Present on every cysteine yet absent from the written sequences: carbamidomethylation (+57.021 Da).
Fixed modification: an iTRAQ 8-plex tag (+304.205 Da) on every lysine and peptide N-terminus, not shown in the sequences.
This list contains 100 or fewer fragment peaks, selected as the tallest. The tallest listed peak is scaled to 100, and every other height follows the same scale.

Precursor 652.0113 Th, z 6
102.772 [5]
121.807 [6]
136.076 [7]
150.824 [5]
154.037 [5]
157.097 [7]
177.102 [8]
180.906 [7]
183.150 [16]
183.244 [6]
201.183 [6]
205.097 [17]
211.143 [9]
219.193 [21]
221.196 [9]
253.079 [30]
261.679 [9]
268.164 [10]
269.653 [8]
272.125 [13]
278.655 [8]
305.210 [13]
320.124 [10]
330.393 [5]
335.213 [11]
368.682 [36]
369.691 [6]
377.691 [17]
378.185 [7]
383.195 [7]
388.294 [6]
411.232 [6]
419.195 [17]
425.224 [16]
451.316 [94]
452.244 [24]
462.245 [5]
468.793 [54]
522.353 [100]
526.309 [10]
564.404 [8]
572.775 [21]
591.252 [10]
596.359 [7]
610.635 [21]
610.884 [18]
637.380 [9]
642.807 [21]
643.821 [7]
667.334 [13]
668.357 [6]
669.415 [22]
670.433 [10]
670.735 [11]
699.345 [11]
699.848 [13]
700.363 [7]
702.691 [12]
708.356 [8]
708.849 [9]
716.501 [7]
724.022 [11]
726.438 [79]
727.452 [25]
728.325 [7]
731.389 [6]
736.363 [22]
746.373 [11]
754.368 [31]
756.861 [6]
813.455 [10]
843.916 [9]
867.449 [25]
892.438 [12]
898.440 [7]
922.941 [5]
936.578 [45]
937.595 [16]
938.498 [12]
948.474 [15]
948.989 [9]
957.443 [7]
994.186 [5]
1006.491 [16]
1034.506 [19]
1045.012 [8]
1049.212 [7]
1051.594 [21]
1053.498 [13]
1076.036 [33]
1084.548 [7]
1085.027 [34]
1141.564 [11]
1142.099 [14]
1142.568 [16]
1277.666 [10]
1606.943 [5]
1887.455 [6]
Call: M[Oxidation]SQSLPFM[Oxidation]ERPAALDGTLVGDVGFDPLGFAK (strong, 90%)
Precursor mass error: +2.2 ppm; Share of listed intensity explained: 51%; Cleavages seen: 14 of 30; Species: Phaeodactylum tricornutum; Neutral mass: 3906.024 Da; Order taken from the database: S2-Q3, P6-L14, D15-G16, V19-F24, P26-L27
Fragment ions:
  157.10 int VG
  177.10 int GF-CO
  183.15 int LP-CO
  205.10 int GF
  211.14 int LP
  261.68 y2++
  268.16 int PLG
  305.21 tag ion
  320.12 int GFD
  335.21 y3++
  451.32 y1
  452.24 b1
  468.79 y6++
  522.35 y2
  526.31 y7++
  667.33 b3
  669.42 y3
  726.44 y4
  736.36 b4-H2O
  754.37 b4
  867.45 b5
  936.58 y6
  948.47 b14++
  1034.51 b16++
  1051.59 y7
  1076.04 b17-H2O++
  1085.03 b17++
  1141.56 b18++

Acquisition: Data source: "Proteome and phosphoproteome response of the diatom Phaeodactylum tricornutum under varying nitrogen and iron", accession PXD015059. Material from Phaeodactylum tricornutum was analysed. Recorded for this sample: material: cells. Digestion of the proteins employed trypsin. Instrument | LTQ Orbitrap Velos.